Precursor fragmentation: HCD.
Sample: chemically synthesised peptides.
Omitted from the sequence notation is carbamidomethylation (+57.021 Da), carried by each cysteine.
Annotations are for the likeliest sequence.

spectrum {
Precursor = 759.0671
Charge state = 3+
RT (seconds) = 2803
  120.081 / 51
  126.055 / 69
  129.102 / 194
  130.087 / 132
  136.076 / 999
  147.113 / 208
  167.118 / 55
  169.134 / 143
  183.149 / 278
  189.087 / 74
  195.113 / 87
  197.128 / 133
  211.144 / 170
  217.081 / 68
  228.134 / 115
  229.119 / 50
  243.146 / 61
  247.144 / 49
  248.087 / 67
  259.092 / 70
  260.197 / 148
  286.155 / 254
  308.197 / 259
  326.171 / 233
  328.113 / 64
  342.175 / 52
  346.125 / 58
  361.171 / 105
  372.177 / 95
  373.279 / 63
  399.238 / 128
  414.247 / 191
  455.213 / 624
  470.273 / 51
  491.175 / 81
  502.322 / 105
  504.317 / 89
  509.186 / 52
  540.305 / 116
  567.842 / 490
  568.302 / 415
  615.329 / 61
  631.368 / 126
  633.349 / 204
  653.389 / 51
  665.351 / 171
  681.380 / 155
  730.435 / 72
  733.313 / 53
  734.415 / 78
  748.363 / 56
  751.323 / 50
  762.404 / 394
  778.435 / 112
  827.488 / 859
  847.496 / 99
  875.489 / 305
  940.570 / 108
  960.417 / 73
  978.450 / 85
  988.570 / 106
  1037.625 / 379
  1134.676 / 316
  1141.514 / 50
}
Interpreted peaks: 129.102 y1-H2O | 130.087 y1-NH3 | 136.076 immonium Y | 147.113 y1 | 167.118 PP-CO internal | 169.134 PV-CO internal | 183.149 PL-CO internal | 195.113 PP internal | 197.128 PV internal | 211.144 PL internal | 228.134 b2 | 229.119 VE internal | 243.146 NK internal | 259.092 EE internal | 260.197 y2 | 308.197 PPL internal | 326.171 PVE internal | 328.113 DET-H2O internal | 342.175 b3 | 346.125 DET internal | 372.177 EEI internal | 373.279 y3 | 414.247 y7 2+ | 455.213 PVEE internal | 470.273 b4 | 502.322 y4 | 504.317 PPLPV internal | 509.186 YDET internal | 567.842 y10 2+ | 615.329 b5-H2O | 631.368 y5 | 665.351 PLPVEE internal | 681.380 PVEEII internal | 730.435 y6 | 748.363 b6 | 827.488 y7 | 940.570 y8 | 978.450 b8 | 1037.625 y9 | 1134.676 y10 | 1141.514 b9
Call: INNKYDETYPPLPVEEIIK
Assignment confidence: 99%
Modifications: none
Chemical formula: C105H163N23O33
Calculated monoisotopic mass: 2274.1784 Da
Precursor mass error: +0.5 ppm
Cleavages seen: 15 of 18
Neutral mass: 2274.179 Da